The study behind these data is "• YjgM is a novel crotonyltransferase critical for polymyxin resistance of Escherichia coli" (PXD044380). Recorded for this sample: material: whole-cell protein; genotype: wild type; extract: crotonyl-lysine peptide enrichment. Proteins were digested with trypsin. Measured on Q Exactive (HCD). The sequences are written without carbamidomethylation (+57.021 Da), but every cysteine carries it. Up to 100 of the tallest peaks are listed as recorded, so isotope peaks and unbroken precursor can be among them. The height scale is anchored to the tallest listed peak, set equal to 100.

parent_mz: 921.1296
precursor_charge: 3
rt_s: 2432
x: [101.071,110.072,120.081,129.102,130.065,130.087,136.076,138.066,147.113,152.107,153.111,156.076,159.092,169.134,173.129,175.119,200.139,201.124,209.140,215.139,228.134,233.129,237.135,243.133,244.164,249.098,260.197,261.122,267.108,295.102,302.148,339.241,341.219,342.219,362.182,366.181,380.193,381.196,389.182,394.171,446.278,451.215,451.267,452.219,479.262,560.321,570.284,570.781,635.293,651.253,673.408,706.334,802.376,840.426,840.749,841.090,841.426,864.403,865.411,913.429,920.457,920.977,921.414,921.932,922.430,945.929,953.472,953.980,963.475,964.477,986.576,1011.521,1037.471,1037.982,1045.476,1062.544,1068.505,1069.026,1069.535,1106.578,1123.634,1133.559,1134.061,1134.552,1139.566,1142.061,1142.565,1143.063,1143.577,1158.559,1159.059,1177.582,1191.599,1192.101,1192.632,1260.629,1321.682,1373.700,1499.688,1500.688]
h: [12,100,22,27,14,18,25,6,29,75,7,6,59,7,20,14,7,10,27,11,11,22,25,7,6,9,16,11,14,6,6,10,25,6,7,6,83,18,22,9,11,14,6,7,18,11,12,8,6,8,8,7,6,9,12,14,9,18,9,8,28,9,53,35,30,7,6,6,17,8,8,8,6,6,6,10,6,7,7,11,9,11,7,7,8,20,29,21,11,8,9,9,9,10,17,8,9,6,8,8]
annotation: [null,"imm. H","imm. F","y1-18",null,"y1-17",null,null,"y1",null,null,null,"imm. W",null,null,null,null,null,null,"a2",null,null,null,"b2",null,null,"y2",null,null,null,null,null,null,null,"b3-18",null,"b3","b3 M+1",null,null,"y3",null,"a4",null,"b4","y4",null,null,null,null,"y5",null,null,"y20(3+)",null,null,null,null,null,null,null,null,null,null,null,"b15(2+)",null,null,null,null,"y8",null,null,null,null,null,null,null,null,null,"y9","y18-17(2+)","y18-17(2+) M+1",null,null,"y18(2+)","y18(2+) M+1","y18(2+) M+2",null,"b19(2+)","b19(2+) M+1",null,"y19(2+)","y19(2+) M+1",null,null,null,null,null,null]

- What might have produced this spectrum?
  IEHVFDDFK[+68.0262]TSNHHDVVLNWLK
P(correct): 0.99